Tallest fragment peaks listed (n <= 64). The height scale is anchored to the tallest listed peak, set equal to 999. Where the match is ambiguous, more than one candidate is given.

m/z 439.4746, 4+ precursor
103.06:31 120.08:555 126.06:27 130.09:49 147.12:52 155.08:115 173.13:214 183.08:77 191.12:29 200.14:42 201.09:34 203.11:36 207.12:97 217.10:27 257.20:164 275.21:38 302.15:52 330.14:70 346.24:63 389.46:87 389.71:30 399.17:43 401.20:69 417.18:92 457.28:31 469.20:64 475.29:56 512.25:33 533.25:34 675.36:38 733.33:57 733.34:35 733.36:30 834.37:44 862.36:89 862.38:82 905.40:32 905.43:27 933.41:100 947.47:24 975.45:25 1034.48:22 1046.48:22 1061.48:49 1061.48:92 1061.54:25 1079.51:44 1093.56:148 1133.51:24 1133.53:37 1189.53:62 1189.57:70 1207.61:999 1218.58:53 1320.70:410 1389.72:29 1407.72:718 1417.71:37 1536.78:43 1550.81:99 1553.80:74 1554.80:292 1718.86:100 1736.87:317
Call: EAFSINFRDAEEAKK (99%)
PTMs: none; Error: +3.3 ppm; Share of listed intensity explained: 60%; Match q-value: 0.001; Taxon: Bos taurus; Neutral mass: 1753.869 Da; Order taken from the database: E1-A2, F7-D9, A10-E11
Fragment annotation:
120.08 → imm. F
130.09 → y1-NH3
147.12 → y1
183.08 → b2-H2O
275.21 → y2
330.14 → b3-H2O
346.24 → y3
389.46 → y13 4+
389.71 → y13 4+ isotope
417.18 → b4-H2O
457.28 → y4-H2O
475.29 → y4
533.25 → int. NFRD
675.36 → y6
947.47 → b8-H2O
1093.56 → y9
1133.53 → b10-H2O
1207.61 → y10
1320.70 → y11
1389.72 → y12-H2O
1407.72 → y12
1536.78 → y13-H2O
1554.80 → y13

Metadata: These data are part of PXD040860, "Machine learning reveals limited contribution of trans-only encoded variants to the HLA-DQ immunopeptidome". Sampled organism(s): Homo sapiens. Sample conditions: run type: fraction series; strain: IHW09084; material: HLA-homozygous B lymphoblastoid cells; medium: RPMI with 15% fetal bovine serum and sodium pyruvate; extract: HLA-DQ-bound peptides (SPVL3 antibody affinity eluate); fraction: RP-HPLC fraction 20. Which protease was used? None; the peptides were measured undigested. MS used: TripleTOF 5600.